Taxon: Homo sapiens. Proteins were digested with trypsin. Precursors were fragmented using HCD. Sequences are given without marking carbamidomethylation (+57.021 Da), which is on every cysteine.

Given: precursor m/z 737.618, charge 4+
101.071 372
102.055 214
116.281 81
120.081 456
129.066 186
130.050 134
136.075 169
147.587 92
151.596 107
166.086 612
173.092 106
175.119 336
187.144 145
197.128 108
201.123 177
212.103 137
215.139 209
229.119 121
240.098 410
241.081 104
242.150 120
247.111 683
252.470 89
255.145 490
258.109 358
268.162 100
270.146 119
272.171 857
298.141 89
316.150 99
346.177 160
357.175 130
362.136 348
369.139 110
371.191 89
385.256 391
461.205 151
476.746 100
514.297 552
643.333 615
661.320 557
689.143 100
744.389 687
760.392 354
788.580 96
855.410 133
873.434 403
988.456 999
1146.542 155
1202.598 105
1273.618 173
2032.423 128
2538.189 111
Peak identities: 101.071 imm Q, 102.055 imm E, 173.092 AT internal, 175.119 y1, 187.144 TL-CO internal, 197.128 TL-H2O internal, 201.123 SL internal, 215.139 TL internal, 229.119 VE internal, 240.098 EQ-H2O internal, 242.150 IQ internal, 247.111 b2, 255.145 y2-NH3, 258.109 EQ internal, 272.171 y2, 298.141 DSL-H2O internal, 316.150 DSL internal, 346.177 b3, 357.175 VEQ internal, 362.136 M(+15.99)VD internal, 371.191 QEI internal, 385.256 y3, 461.205 b4, 514.297 y4, 643.333 y5, 661.320 b6, 744.389 y6, 760.392 b7, 855.410 y7-H2O, 873.434 y7, 988.456 y8, 1146.542 b10, 1202.598 y10, 1273.618 y11
Peptide: VM(+15.99)VDSLVEQEIQTSVATLDETEELPR 99%
Formula: C124H207N31O49S
Matched intensity: 78%
Bonds covered: 16 of 25
Protein: Nuclear pore complex protein Nup107 (NUP107, P57740)
Protein positions: 455-480
Precursor neutral mass: 2946.443 Da
Residues whose order the peaks leave open: V1-M2, S5-L6, E8-E10, I11-V15, T17-L18